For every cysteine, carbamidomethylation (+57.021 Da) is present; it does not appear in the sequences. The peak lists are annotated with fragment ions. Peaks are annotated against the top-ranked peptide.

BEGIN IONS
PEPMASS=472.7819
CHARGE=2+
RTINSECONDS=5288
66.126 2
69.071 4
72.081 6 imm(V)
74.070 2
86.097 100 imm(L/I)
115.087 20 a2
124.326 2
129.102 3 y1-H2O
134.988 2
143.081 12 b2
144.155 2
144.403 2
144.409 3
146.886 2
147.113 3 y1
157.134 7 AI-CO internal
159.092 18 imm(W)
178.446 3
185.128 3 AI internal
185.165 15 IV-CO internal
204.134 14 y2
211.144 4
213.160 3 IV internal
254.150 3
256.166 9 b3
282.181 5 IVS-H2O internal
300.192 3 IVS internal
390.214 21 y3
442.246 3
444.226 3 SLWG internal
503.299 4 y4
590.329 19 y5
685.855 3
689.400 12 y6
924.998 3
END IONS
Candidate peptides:
1) AAIVSLWGK - secure
Calculated monoisotopic mass: 943.5491 Da
Intensity explained: 87%
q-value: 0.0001
Neutral mass: 943.549 Da
Stretches of unproven order: none

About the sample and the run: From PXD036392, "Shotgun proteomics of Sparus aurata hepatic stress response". The sample under study is from Sparus aurata. The sample: material: liver; trial: overcrowding; time: 54 days. Proteins were subjected to digestion with trypsin. Analysis was carried out on Q Exactive.